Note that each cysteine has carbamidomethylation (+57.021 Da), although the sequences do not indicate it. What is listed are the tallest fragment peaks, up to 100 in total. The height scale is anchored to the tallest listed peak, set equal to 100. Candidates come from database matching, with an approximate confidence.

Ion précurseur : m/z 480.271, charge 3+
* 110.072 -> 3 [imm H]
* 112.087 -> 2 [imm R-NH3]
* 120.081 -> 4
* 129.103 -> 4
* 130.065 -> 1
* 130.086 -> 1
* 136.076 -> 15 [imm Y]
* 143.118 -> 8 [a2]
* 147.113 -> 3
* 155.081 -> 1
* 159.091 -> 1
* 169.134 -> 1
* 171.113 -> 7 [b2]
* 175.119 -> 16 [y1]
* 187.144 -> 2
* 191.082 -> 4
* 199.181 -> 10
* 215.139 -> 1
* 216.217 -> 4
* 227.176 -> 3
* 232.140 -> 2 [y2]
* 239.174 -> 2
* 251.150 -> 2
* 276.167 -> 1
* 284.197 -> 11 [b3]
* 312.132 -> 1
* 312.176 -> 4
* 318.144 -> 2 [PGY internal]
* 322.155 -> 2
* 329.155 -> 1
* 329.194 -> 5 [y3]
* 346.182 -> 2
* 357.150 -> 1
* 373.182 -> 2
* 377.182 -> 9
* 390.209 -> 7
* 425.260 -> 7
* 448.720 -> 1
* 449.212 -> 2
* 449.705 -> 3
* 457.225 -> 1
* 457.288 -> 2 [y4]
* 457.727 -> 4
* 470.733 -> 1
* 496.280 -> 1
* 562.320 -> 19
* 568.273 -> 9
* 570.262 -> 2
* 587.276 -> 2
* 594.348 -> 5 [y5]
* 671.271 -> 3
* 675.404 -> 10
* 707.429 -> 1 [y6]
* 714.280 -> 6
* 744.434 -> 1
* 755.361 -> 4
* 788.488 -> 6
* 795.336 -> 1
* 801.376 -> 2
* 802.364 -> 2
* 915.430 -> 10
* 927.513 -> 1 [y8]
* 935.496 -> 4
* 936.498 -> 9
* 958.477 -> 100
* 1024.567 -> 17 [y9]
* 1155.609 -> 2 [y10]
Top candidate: IGIMPGYIHKPGR - 0.99
Modifications: none | Calculated monoisotopic mass: 1437.7915 Da | Matched intensity: 26% | Bonds covered: 10 of 12 | Protein match: Succinate--CoA ligase [ADP-forming] subunit alpha, mitochondrial (LOC100843332, I1GT20) | Protein positions: 166-178 | Protein's organism: Brachypodium distachyon | Neutral mass: 1437.791 Da | Residues whose order the peaks leave open: I1-G2, G6-Y7

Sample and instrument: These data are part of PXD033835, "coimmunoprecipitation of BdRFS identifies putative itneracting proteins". Origin (species): Brachypodium distachyon. Sample details: material: leaf; health: healthy; extract: co-immunoprecipitation eluate, in-gel trypsin digest. Proteins were digested with trypsin. The peptides were measured on Q Exactive HF. Note that fragments of known charge are reported as if singly charged.